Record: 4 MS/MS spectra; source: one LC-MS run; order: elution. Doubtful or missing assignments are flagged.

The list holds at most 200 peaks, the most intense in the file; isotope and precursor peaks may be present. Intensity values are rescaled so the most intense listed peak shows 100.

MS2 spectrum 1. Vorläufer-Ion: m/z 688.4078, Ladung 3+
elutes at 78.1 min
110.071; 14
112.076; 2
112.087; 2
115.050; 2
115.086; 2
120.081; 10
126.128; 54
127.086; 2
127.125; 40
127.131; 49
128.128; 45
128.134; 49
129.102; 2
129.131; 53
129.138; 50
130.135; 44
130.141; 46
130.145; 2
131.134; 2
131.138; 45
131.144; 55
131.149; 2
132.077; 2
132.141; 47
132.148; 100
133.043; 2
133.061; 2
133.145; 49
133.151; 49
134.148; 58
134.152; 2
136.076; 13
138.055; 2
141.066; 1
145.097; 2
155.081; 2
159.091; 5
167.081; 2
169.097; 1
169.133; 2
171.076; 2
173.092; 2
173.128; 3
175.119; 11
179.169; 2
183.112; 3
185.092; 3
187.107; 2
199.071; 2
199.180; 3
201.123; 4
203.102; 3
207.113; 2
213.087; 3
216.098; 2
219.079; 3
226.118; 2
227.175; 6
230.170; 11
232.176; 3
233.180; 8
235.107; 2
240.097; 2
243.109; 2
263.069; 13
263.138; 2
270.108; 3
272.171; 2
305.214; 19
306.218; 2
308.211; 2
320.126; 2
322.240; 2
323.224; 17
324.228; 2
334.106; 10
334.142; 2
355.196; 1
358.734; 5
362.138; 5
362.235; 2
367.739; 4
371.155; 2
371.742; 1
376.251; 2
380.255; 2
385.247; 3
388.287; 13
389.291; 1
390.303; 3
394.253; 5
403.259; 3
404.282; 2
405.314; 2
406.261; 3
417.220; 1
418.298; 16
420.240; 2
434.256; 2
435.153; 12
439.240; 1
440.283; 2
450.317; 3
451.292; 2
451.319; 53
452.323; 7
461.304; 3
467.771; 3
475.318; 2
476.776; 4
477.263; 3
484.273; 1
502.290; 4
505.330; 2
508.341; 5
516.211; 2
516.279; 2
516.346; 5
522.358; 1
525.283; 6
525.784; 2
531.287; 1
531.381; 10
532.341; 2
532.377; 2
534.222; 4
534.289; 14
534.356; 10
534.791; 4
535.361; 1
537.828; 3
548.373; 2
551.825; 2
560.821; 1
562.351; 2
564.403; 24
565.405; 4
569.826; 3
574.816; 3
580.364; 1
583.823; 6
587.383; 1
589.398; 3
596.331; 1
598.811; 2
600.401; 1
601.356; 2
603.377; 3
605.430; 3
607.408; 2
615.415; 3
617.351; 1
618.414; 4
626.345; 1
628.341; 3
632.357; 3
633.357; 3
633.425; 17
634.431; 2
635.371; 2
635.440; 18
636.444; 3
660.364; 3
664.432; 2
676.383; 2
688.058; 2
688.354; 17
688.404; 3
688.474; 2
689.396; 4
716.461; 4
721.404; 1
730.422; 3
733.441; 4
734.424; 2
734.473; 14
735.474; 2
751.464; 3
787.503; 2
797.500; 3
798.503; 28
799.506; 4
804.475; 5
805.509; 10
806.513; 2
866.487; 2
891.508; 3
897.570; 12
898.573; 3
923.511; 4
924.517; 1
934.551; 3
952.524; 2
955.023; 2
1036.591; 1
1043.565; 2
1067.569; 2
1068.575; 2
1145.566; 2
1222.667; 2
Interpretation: K[TMTpro]TVTAM[Oxidation]DVVYALK[TMTpro]
Confidence: fairly confident
Other possibilities: [TMTpro]-KTVTAM[Oxidation]DVVYALK[TMTpro], doubtful
Localization is not certain.
Modified residues: a TMTpro tag on K1, oxidation on M6 and a TMTpro tag on K13; Calculated mass: 2062.1993 Da; Share of listed intensity explained: 77%; Organism: Homo sapiens; Order taken from the database: K1-T2
Peak assignments for the leading candidate: 126.128 is tag reporter; 127.125 is tag reporter; 127.131 is tag reporter; 128.128 is tag reporter; 128.134 is tag reporter; 129.131 is tag reporter; 129.138 is tag reporter; 130.135 is tag reporter; 130.141 is tag reporter; 130.145 is tag reporter; 131.134 is tag reporter; 131.138 is tag reporter; 131.144 is tag reporter; 131.149 is tag reporter; 132.141 is tag reporter; 132.148 is tag reporter; 133.145 is tag reporter; 133.151 is tag reporter; 134.148 is tag reporter; 134.152 is tag reporter; 136.076 is Imm-Y; 145.097 is internal TA-28; 155.081 is internal TA-18; 173.092 is internal TA; 173.128 is internal TV-28; 183.112 is internal TV-18; 201.123 is internal TV; 207.113 is internal YA-28; 219.079 is internal AM[Oxidation]; 235.107 is internal YA; 263.069 is internal M[Oxidation]D; 263.138 is internal VY; 305.214 is cleaved tag; 306.218 is cleaved tag isotope; 308.211 is b3-18^2+; 320.126 is internal TAM[Oxidation]; 334.106 is internal AM[Oxidation]D; 358.734 is b4-18^2+; 362.138 is internal M[Oxidation]DV; 367.739 is b4^2+; 394.253 is b5-18^2+; 403.259 is b5^2+; 405.314 is a1; 435.153 is internal TAM[Oxidation]D; 451.319 is y1; 452.323 is y1 isotope; 467.771 is b6-18^2+; 476.776 is b6^2+; 516.346 is b2-18; 525.283 is b7-18^2+; 525.784 is b7-18^2+ isotope; 534.289 is b7^2+; 534.356 is b2; 534.791 is b7^2+ isotope; 535.361 is b2 isotope; 564.403 is y2; 565.405 is y2 isotope; 574.816 is b8-18^2+; 583.823 is b8^2+; 605.430 is a3; 615.415 is b3-18; 618.414 is y3-17; 633.425 is b3; 634.431 is b3 isotope; 635.440 is y3; 636.444 is y3 isotope; 688.404 is p^3+; 716.461 is b4-18; 734.473 is b4; 735.474 is b4 isotope; 787.503 is b5-18; 798.503 is y4; 799.506 is y4 isotope; 805.509 is b5; 806.513 is b5 isotope; 897.570 is y5; 898.573 is y5 isotope; 1067.569 is b7; 1068.575 is b7 isotope

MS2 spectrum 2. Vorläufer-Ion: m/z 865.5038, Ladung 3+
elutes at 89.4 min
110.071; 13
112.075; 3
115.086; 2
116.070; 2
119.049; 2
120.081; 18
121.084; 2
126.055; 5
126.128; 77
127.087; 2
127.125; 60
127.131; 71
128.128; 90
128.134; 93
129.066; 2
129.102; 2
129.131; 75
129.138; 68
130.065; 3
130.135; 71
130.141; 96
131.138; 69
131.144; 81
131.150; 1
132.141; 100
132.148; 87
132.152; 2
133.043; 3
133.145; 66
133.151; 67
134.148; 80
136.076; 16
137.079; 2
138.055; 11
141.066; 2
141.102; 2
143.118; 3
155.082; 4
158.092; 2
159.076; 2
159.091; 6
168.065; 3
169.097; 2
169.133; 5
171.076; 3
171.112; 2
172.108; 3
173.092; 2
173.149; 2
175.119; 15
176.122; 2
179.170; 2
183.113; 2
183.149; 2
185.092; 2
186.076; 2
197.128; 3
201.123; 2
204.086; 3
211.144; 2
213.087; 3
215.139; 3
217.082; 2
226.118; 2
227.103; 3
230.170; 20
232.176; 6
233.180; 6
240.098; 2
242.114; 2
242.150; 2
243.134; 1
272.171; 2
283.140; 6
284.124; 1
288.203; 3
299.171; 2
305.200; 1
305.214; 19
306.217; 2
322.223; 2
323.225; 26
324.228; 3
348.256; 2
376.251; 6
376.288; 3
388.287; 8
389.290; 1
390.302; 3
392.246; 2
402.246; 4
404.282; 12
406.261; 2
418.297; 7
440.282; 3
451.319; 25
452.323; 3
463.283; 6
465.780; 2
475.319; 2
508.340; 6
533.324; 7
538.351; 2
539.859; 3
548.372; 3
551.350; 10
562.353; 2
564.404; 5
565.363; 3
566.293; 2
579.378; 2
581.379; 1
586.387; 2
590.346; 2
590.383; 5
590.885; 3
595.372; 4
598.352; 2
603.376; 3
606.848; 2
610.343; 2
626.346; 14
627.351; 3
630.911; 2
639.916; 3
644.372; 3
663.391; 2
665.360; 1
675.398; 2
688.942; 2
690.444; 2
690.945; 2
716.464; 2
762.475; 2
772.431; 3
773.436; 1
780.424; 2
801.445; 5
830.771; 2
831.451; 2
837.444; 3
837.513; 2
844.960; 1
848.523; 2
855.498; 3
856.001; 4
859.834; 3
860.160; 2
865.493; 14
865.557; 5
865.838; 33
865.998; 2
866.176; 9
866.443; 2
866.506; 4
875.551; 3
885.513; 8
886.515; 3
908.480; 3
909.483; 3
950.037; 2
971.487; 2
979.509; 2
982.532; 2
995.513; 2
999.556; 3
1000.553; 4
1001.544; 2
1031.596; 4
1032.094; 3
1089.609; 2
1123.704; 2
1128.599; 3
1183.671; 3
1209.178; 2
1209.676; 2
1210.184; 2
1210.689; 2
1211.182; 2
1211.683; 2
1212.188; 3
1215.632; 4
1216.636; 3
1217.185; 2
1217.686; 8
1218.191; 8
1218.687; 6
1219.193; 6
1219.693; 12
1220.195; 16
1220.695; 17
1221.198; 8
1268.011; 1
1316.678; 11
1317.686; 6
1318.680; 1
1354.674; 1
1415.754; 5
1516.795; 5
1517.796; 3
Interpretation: [TMTpro]-LDK[TMTpro]LTVTSQ[Deamidated]NLQLENLR
Confidence: leaning
Other possibilities: [TMTpro]-LDK[TMTpro]LTVTSQN[Deamidated]LQLENLR, doubtful
Localization is not certain.
Organism: Homo sapiens
Peak assignments for the leading candidate: 126.128 is tag reporter; 127.125 is tag reporter; 127.131 is tag reporter; 128.128 is tag reporter; 128.134 is tag reporter; 129.131 is tag reporter; 129.138 is tag reporter; 130.135 is tag reporter; 130.141 is tag reporter; 131.138 is tag reporter; 131.144 is tag reporter; 131.150 is tag reporter; 132.141 is tag reporter; 132.148 is tag reporter; 132.152 is tag reporter; 133.145 is tag reporter; 133.151 is tag reporter; 134.148 is tag reporter; 158.092 is y1-17; 175.119 is y1; 176.122 is y1 isotope; 288.203 is y2; 305.214 is cleaved tag; 306.217 is cleaved tag isotope; 390.302 is a1; 402.246 is y3; 418.297 is b1; 533.324 is b2; 539.859 is b4^2+; 581.379 is b5-18^2+; 590.383 is b5^2+; 590.885 is b5^2+ isotope; 630.911 is b6-18^2+; 639.916 is b6^2+; 644.372 is y5; 690.444 is b7^2+; 690.945 is b7^2+ isotope; 772.431 is y6; 773.436 is y6 isotope; 855.498 is b10^2+; 856.001 is b10^2+ isotope; 859.834 is p-17^3+; 885.513 is y7; 886.515 is y7 isotope; 982.532 is y8-17; 999.556 is y8; 1000.553 is y8 isotope; 1031.596 is y15^2+; 1032.094 is y15^2+ isotope; 1128.599 is y9; 1215.632 is y10; 1216.636 is y10 isotope; 1316.678 is y11; 1317.686 is y11 isotope; 1318.680 is y11 2nd isotope; 1415.754 is y12; 1516.795 is y13; 1517.796 is y13 isotope

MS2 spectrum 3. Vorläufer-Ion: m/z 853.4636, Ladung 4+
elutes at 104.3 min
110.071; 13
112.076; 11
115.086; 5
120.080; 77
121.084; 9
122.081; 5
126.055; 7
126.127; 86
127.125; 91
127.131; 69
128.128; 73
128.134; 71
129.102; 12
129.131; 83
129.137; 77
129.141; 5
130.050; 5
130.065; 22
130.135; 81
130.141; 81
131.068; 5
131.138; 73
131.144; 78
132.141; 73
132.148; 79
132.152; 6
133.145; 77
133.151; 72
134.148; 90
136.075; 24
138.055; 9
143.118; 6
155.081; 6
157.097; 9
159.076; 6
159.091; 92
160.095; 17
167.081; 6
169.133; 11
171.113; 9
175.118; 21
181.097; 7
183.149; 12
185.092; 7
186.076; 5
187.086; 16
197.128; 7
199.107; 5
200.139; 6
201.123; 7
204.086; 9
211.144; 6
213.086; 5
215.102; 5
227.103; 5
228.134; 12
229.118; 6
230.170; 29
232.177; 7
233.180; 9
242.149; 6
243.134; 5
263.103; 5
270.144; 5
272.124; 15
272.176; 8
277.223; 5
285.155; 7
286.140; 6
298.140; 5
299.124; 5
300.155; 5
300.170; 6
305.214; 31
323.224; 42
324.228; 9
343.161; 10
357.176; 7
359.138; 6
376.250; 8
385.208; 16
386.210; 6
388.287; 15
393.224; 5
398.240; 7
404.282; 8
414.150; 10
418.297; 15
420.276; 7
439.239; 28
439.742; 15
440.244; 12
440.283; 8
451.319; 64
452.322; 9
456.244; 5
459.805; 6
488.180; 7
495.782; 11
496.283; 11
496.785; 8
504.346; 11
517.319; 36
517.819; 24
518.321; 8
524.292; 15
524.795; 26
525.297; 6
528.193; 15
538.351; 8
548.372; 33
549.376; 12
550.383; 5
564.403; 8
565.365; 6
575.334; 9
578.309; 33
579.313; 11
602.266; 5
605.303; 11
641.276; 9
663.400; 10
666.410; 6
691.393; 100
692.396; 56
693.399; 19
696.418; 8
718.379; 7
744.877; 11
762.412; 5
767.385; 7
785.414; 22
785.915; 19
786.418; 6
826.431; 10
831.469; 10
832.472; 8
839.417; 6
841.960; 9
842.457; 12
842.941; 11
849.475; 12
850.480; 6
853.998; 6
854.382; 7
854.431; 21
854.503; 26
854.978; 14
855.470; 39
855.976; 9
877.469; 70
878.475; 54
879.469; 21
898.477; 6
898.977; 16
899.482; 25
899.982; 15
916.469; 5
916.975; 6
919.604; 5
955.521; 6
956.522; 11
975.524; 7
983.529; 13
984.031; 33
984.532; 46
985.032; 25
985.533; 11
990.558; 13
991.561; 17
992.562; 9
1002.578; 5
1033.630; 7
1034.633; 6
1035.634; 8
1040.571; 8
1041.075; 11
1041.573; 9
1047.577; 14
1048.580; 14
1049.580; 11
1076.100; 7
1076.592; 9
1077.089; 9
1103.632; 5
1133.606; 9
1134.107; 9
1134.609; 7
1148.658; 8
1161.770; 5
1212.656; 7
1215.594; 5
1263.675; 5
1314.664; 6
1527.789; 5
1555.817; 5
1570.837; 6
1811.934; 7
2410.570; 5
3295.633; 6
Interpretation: [TMTpro]-GSELWLGVDALGLNIYEQN[Deamidated]DRLTPK[TMTpro]
Confidence: confident
Modified residues: a TMTpro tag on the N-terminus, deamidation on N19 and a TMTpro tag on K25; Calculated mass: 3409.8379 Da; Share of listed intensity explained: 59%; Organism: Homo sapiens; Order taken from the database: G1-E3, V8-L11, G12-L13, N14-Q18, R21-T23
Peak assignments: 126.127 is tag reporter; 127.125 is tag reporter; 127.131 is tag reporter; 128.128 is tag reporter; 128.134 is tag reporter; 129.131 is tag reporter; 129.137 is tag reporter; 129.141 is tag reporter; 130.135 is tag reporter; 130.141 is tag reporter; 131.138 is tag reporter; 131.144 is tag reporter; 132.141 is tag reporter; 132.148 is tag reporter; 132.152 is tag reporter; 133.145 is tag reporter; 133.151 is tag reporter; 134.148 is tag reporter; 136.075 is Imm-Y; 159.091 is Imm-W; 160.095 is Imm-W isotope; 242.149 is internal ALG; 272.124 is internal GVD; 285.155 is internal GLN; 286.140 is internal VDA; 300.155 is internal DAL; 305.214 is cleaved tag; 343.161 is internal GVDA; 357.176 is internal DALG; 385.208 is internal LGVD; 386.210 is internal LGVD isotope; 398.240 is internal LGLN; 451.319 is y1; 452.322 is y1 isotope; 459.805 is y5^2+; 517.319 is y6^2+; 517.819 is y6^2+ isotope; 518.321 is y6^2+ 2nd isotope; 548.372 is y2; 549.376 is y2 isotope; 550.383 is y2 2nd isotope; 578.309 is b3; 579.313 is b3 isotope; 663.400 is a4; 691.393 is b4; 692.396 is b4 isotope; 693.399 is b4 2nd isotope; 849.475 is a5; 850.480 is a5 isotope; 877.469 is b5; 878.475 is b5 isotope; 898.477 is y12^2+; 983.529 is y14^2+; 990.558 is b6; 1033.630 is y6; 1034.633 is y6 isotope; 1047.577 is b7; 1048.580 is b7 isotope; 1049.580 is b7 2nd isotope; 1148.658 is y7

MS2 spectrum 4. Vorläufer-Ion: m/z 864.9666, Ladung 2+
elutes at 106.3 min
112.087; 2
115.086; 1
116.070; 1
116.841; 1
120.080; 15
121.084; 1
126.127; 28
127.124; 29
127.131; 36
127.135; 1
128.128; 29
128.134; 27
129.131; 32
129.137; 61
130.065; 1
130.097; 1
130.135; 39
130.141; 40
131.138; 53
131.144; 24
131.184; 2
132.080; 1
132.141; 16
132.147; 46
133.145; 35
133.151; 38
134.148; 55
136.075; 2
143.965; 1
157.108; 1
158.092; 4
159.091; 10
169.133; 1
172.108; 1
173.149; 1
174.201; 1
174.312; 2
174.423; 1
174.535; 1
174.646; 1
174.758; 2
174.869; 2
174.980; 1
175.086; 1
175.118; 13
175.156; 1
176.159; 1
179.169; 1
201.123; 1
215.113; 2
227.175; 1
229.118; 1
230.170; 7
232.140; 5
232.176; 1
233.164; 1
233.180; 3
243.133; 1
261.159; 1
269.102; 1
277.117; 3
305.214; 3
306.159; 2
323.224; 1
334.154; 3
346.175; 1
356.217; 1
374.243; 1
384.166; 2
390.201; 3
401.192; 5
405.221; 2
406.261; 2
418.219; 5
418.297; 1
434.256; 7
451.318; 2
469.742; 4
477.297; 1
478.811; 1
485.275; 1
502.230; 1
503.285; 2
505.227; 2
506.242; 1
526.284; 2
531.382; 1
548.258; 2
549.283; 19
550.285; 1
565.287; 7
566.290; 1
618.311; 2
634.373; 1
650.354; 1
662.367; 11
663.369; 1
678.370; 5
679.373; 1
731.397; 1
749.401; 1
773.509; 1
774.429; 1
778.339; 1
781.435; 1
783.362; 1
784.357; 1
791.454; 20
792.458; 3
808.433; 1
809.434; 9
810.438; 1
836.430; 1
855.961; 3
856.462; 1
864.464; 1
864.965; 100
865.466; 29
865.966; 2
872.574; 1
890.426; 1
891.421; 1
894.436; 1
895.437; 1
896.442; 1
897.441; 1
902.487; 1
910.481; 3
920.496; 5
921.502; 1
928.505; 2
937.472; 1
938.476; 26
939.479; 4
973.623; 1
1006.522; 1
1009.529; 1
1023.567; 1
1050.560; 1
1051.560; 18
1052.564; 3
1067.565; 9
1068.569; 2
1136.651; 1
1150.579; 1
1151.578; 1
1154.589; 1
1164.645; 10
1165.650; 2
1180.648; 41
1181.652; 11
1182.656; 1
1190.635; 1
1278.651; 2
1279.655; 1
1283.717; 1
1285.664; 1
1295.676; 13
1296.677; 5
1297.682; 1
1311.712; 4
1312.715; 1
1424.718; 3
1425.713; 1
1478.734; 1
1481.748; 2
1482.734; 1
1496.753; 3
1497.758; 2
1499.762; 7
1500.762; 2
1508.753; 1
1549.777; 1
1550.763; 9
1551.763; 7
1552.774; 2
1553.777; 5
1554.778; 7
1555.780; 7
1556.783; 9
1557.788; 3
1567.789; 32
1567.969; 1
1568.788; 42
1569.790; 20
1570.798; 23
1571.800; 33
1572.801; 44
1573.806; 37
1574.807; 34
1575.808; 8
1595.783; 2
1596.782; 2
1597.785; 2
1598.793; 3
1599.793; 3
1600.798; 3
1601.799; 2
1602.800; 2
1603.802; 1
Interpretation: [TMTpro]-EDIFELLFWGR
Confidence: confident
Modified residues: a TMTpro tag on the N-terminus; Calculated mass: 1727.9207 Da; Share of listed intensity explained: 71%; Organism: Homo sapiens; Order taken from the database: none
Peak assignments: 112.087 is Imm-R-17; 120.080 is Imm-F; 121.084 is Imm-F isotope; 126.127 is tag reporter; 127.124 is tag reporter; 127.131 is tag reporter; 127.135 is tag reporter; 128.128 is tag reporter; 128.134 is tag reporter; 129.131 is tag reporter; 129.137 is tag reporter; 130.135 is tag reporter; 130.141 is tag reporter; 131.138 is tag reporter; 131.144 is tag reporter; 132.141 is tag reporter; 132.147 is tag reporter; 133.145 is tag reporter; 133.151 is tag reporter; 134.148 is tag reporter; 157.108 is y1-18; 158.092 is y1-17; 159.091 is Imm-W; 175.118 is y1; 201.123 is internal DI-28; 215.113 is y2-17; 227.175 is internal LL; 229.118 is internal DI; 232.140 is y2; 233.164 is internal IF-28; 243.133 is internal EL; 261.159 is internal IF; 277.117 is internal FE; 305.214 is cleaved tag; 306.159 is internal FW-28; 334.154 is internal FW; 356.217 is internal ELL; 374.243 is internal LLF; 390.201 is internal IFE; 401.192 is y3-17; 406.261 is a1; 418.219 is y3; 434.256 is b1; 503.285 is internal IFEL; 505.227 is internal DIFE; 548.258 is y4-17; 549.283 is b2; 550.285 is b2 isotope; 565.287 is y4; 566.290 is y4 isotope; 634.373 is a3; 662.367 is b3; 663.369 is b3 isotope; 678.370 is y5; 679.373 is y5 isotope; 774.429 is y6-17; 781.435 is a4; 791.454 is y6; 792.458 is y6 isotope; 809.434 is b4; 810.438 is b4 isotope; 855.961 is p-18^2+; 856.462 is p-18^2+ isotope; 864.965 is p^2+; 865.466 is p^2+ isotope; 865.966 is p^2+ 2nd isotope; 902.487 is y7-18; 910.481 is a5; 920.496 is y7; 921.502 is y7 isotope; 938.476 is b5; 939.479 is b5 isotope; 1023.567 is a6; 1051.560 is b6; 1052.564 is b6 isotope; 1067.565 is y8; 1068.569 is y8 isotope; 1136.651 is a7; 1164.645 is b7; 1165.650 is b7 isotope; 1180.648 is y9; 1181.652 is y9 isotope; 1182.656 is y9 2nd isotope; 1278.651 is y10-17; 1279.655 is y10-17 isotope; 1283.717 is a8; 1295.676 is y10; 1296.677 is y10 isotope; 1297.682 is y10 2nd isotope; 1311.712 is b8; 1312.715 is b8 isotope

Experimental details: The sample was sourced from Homo sapiens. The proteins were cleaved with trypsin. The instrument was Orbitrap Exploris 480, and the fragmentation method was HCD.